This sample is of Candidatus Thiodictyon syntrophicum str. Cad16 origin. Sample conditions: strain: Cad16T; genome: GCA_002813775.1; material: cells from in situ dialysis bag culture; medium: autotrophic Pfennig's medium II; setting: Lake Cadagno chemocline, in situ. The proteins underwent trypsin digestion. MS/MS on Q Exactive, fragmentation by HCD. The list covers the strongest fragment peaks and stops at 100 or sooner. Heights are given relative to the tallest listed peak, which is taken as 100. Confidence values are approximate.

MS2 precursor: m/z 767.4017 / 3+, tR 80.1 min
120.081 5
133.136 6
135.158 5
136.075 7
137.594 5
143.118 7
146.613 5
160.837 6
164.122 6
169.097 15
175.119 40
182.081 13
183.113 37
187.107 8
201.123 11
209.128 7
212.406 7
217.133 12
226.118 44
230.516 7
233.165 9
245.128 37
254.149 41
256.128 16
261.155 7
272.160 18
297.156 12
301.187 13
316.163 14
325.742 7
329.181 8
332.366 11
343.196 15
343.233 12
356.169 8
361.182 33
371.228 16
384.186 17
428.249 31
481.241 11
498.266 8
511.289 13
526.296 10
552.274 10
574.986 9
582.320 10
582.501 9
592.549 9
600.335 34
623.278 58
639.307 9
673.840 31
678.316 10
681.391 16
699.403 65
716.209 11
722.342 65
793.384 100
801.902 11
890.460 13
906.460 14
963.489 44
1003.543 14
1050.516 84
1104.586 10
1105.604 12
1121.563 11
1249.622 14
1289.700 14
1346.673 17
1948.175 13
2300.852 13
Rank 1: VTAVASGLPASPGAASGIAVFDADR
Confidence: very strong
PTMs: none
Calculated monoisotopic mass: 2299.1808 Da
Backbone bonds with an ion: 15 of 24
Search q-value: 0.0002
Source protein: Pyruvate, phosphate dikinase (THSYN_04510, A0A2K8U4G1)
Protein positions: 393-417
Organism: Candidatus Thiodictyon
Observed mass: 2299.183 Da
Annotated peaks:
Imm-F: 120.081
int PA: 169.097
y1: 175.119
b2-H2O: 183.113
b2: 201.123
int PGA: 226.118
b3-H2O: 254.149
int PAS: 256.128
b3: 272.160
int PGAA: 297.156
int AVAS: 329.181
int TAVA: 343.196
a4: 343.233
y3: 361.182
b4: 371.228
int PGAAS: 384.186
int PASPGA: 481.241
b6-H2O: 511.289
y11-H2O²⁺: 552.274
y5: 623.278
y14²⁺: 673.840
b8-H2O: 681.391
b8: 699.403
y6: 722.342
y7: 793.384
y8: 906.460
y9: 963.489
y10: 1050.516
y11: 1121.563
y13: 1249.622
y14: 1346.673